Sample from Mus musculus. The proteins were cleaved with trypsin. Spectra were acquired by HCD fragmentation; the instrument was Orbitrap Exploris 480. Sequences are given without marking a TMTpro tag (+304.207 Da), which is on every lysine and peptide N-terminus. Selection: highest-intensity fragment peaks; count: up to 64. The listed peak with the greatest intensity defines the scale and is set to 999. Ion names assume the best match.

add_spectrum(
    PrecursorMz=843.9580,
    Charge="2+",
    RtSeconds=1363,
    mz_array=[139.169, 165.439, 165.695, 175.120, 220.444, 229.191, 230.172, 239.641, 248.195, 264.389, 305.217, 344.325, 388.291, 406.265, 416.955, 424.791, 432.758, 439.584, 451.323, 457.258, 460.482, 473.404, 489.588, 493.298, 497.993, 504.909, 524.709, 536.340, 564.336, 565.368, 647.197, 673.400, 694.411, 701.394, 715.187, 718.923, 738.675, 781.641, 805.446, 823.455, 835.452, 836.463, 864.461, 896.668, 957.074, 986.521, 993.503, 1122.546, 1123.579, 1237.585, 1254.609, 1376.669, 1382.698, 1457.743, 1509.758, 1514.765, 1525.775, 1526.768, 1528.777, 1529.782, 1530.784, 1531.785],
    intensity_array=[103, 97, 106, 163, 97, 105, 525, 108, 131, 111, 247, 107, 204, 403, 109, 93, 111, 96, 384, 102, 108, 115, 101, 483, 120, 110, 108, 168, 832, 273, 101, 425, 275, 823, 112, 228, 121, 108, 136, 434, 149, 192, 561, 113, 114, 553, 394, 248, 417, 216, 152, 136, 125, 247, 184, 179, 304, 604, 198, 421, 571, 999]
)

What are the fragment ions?
451.32 [y1 +K], 565.37 [y2 +N], 694.41 [y3 +E], 823.46 [y4 +E], 986.52 [y5 +Y], 1123.58 [y6 +H], 406.27 [b1 +T], 493.30 [b2 +S], 564.34 [b3 +A], 701.39 [b4 +H], 864.46 [b5 +Y], 993.50 [b6 +E], 1122.55 [b7 +E], 805.45 [y4-H2O], 536.34 [a3], 673.40 [a4], 836.46 [a5], 835.45 [parent-NH3²⁺], 305.22 [whole tag]

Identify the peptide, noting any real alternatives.
TSAHYEENK
Reliability: very high, 99%

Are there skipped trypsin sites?
Zero.